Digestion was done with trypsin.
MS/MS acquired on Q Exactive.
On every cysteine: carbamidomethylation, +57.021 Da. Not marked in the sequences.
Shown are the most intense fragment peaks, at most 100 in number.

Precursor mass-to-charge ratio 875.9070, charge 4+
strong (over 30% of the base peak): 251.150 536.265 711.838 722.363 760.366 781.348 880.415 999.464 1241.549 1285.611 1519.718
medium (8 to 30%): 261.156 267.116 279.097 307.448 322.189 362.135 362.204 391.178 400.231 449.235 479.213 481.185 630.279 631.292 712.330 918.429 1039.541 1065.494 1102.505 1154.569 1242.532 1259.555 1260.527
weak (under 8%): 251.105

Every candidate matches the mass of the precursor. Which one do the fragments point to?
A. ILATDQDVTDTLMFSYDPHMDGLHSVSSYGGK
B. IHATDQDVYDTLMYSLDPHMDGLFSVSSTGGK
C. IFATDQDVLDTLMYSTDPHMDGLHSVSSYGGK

B
Tally of matched b and y ions: 1 for A, 19 for B and 1 for C.

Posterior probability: 0.99
Fragment ions:
ion	m/z
y3	261.16
y4	362.20
y5	449.24
y6	536.27
y8	722.36
y11	1039.54
y12	1154.57
y13	1285.61
y14^2	711.84
y15	1519.72
y15^2	760.37
y19^2	999.46
b2	251.15
b3	322.19
b7	781.35
b7^2	391.18
b8	880.42
b11	1259.56
b11^2	630.28
b11-H2O	1241.55
b11-NH3	1242.53
internal YS	251.11
internal YD	279.10
internal VYDT	479.21
internal DPHM	481.19